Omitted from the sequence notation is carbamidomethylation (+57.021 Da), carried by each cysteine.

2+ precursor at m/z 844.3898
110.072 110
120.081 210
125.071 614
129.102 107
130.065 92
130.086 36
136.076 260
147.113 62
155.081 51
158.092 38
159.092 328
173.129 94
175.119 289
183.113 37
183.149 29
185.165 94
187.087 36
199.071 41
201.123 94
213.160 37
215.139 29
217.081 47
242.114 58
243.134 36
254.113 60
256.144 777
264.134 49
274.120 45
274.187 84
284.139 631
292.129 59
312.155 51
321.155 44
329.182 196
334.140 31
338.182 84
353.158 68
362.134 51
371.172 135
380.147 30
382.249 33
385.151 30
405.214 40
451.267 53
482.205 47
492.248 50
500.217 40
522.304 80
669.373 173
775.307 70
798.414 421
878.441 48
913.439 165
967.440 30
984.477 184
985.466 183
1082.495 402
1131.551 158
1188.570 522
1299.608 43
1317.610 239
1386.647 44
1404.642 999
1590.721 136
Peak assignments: 120.08 immonium F; 136.08 immonium Y; 158.09 y1-NH3; 159.09 immonium W; 175.12 y1; 199.07 internal SE-H2O; 217.08 internal SE; 256.14 a2; 274.12 internal WS; 284.14 b2; 321.16 y2-NH3; 334.14 internal EGF; 338.18 y2; 353.16 b3-H2O; 371.17 b3; 451.27 y3; 482.21 b4-H2O; 500.22 b4; 522.30 y4; 669.37 y5; 798.41 y6; 913.44 y7; 984.48 y8; 1131.55 y9; 1188.57 y10; 1299.61 y11-H2O; 1317.61 y11; 1404.64 y12; 1590.72 y13
Shortlist:
1. PWSEGFADEFALYR: secure, 99%
Modifications: none
Theoretical neutral mass: 1686.7678 Da
Matched intensity: 67%
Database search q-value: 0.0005

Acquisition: The study covers Spodoptera frugiperda and Trichoplusia ni. Sample conditions: strain: Sf21; material: cells; extract: tryptic peptides, high pH reversed-phase prefractionated; method: MaxQuant Andromeda peak list, HCD FTMS. Enzyme: trypsin. The software merged each recognised isotope cluster into one peak at charge 1.